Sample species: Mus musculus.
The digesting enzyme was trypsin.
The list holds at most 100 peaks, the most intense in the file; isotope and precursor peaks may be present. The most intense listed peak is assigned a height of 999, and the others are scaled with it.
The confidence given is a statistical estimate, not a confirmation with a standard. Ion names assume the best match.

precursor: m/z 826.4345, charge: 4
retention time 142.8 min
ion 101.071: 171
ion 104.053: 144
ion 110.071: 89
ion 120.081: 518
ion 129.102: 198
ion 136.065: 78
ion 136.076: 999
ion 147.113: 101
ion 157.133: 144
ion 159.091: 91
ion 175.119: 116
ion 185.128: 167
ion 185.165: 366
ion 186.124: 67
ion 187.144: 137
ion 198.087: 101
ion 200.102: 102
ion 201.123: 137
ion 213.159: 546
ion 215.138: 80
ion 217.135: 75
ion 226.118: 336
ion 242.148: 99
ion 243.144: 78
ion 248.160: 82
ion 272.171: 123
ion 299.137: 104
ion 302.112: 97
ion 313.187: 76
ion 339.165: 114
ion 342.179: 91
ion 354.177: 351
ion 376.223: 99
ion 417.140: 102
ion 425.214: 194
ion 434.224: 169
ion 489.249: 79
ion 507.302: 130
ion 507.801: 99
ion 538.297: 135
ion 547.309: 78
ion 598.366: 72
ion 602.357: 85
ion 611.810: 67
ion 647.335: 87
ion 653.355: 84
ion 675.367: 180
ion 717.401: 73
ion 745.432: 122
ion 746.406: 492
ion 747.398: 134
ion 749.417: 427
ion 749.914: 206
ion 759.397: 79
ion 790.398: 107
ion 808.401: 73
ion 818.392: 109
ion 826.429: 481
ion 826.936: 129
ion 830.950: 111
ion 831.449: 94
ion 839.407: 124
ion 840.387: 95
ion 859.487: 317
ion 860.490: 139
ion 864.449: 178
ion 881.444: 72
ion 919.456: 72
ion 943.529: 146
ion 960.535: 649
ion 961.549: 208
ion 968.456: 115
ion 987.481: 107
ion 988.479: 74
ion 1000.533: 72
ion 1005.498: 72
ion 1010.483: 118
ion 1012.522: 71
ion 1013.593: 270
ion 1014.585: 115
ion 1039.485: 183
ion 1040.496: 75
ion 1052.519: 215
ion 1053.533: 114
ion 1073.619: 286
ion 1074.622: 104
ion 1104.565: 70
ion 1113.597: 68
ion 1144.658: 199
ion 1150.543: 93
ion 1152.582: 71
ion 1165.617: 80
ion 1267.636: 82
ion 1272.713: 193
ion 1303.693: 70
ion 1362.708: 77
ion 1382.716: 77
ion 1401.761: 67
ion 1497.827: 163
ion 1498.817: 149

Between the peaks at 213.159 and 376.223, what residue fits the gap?
The gap equals 163.064 and corresponds to tyrosine (Y), which has a residue mass of 163.063.

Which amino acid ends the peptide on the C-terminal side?
Lysine (K).

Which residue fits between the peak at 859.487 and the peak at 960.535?
The residue matching the gap of 101.048 is threonine (T), residue mass 101.048.

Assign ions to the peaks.
147.11: y1 +K | 434.22: y4 +TGE | 547.31: y5 +I | 675.37: y6 +Q | 746.41: y7 +A | 859.49: y8 +I | 960.54: y9 +T | 1073.62: y10 +I | 1144.66: y11 +A | 1272.71: y12 +Q | 1497.83: y14 +PQ | 749.42: y14(2+) | 830.95: y15(2+) +Y | 213.16: b2 +LV | 376.22: b3 +Y | 717.40: b6 +PPF | 1052.52: b9 +FMG | 1165.62: b10 +L | 129.10: y1-H2O | 185.17: a2 | 826.43: prec(4+) | 157.13: internal-AI-CO | 185.13: internal-AI | 187.14: internal-IT-CO | 200.10: internal-QA | 215.14: internal-IT | 226.12: internal-PQ | 242.15: internal-QI | 313.19: internal-QAI | 342.18: internal-PPF | 354.18: internal-PQQ | 425.21: internal-PQQA | 489.25: internal-PPFF | 538.30: internal-PQQAI | 101.07: immonium Q | 104.05: immonium M | 120.08: immonium F | 136.08: immonium Y | 749.91: y14(2+) 13C | 831.45: y15(2+) 13C | 860.49: y8 13C | 1074.62: y10 13C

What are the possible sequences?
LVYPPFFMGLGASVYYPQQAITIAQITGEK
Match confidence: 99%

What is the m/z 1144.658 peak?
The ion observed at m/z 1144.658 is y11. It represents the last 11 residues (AITIAQITGEK), charge 1+.

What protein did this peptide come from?
MICOS complex subunit Mic26 (Apoo, Q9DCZ4), residues 136 to 165.

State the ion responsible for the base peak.
The peak at m/z 136.076 is immonium Y: the immonium ion of tyrosine.